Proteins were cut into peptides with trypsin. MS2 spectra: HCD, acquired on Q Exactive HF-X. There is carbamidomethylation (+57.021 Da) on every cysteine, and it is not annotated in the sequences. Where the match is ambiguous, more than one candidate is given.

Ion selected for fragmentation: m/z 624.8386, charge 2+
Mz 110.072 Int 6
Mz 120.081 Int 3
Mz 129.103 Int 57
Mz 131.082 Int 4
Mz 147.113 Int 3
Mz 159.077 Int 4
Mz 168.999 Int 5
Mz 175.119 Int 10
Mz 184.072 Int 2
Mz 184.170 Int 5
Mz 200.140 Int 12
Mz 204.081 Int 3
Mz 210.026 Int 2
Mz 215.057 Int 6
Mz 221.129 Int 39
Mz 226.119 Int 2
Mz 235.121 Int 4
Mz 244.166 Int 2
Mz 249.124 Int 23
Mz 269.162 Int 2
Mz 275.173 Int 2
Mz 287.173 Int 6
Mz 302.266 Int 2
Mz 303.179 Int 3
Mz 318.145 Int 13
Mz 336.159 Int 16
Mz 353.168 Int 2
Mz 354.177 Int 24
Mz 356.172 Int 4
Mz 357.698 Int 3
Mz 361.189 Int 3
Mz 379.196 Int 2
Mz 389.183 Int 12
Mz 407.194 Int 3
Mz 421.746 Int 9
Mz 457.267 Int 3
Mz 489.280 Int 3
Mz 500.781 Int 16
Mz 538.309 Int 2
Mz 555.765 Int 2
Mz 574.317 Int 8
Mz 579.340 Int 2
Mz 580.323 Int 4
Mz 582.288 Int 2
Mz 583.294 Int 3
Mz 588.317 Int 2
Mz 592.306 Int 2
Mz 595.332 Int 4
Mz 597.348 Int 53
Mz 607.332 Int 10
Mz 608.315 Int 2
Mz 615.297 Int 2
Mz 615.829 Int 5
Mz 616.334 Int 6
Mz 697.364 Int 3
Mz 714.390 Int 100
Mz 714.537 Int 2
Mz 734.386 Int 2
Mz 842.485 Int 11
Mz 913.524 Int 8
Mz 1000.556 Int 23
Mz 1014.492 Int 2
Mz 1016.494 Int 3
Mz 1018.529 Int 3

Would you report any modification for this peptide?
No, there is none to report.

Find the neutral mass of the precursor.
A neutral mass of 1247.663 Da follows from (m/z − 1.00728) × 2.

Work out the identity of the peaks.
imm(F) 120.08; int. SA-28 131.08; int. SA 159.08; y1 175.12; int. AK 200.14; a2 221.13; int. PQ 226.12; b2 249.12; int. SAK-18 269.16; int. SAK 287.17; y2 303.18; b3-18 318.15; b3 336.16; y6^2+ 357.70; a4 379.20; b4-18 389.18; b4 407.19; y7^2+ 421.75; y8^2+ 457.27; y4 489.28; y9^2+ 500.78; y10^2+ 574.32; precursor-18^2+ 615.83; precursor-17^2+ 616.33; y6-17 697.36; y6 714.39; y7 842.49; y8 913.52; y9 1000.56

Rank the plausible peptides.
- TFSAKPQSVQR (99%)

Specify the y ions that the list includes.
y1, y2, y4, y6, y7, y8, y9 and y10.

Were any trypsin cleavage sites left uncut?
Zero.

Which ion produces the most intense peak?
m/z: 714.390 | Ion: y6 | Description: the last 6 residues (PQSVQR), charge 1+

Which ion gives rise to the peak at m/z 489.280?
mz=489.280; ion=y4; description=the last 4 residues (SVQR), charge 1+